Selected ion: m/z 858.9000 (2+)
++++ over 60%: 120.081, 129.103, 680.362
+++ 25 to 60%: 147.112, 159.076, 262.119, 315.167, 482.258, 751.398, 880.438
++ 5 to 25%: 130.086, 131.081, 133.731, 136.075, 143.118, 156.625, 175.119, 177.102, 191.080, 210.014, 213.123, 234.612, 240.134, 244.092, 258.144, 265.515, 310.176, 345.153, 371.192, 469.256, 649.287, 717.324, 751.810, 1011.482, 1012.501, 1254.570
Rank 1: SAVGFNEMEAPTTAYK via the M+1 peak (high, 90%)
Mods: none; Theoretical neutral mass: 1714.7872 Da; Intensity explained: 79%; Precursor neutral mass: 1715.785 Da (M+1 peak)
Peak annotations:
147.112	y1
310.176	y2
482.258	y4
680.362	y6
751.398	y7
880.438	y8
1011.482	y9
1254.570	y11
159.076	b2
258.144	b3
315.167	b4
129.103	y1-H2O
130.086	y1-NH3
240.134	b3-H2O
131.081	a2
244.092	int. NE
262.119	int. FN
371.192	int. APTT
120.081	Imm-F
136.075	Imm-Y

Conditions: The sample analysed here came from Homo sapiens. Tissue protein digested; peptides fractionated by basic reversed-phase LC into 12 fractions; label-free LC-MS/MS on Q Exactive (data-dependent acquisition), duplicate injections. The sample: material: lung tissue; clinical group: adjacent non-tumor lung; method: label-free LC-MS/MS, Q Exactive, basic reversed-phase fractionation; fraction: bRPLC fraction 10. Protease used: trypsin. Precursors were fragmented using HCD.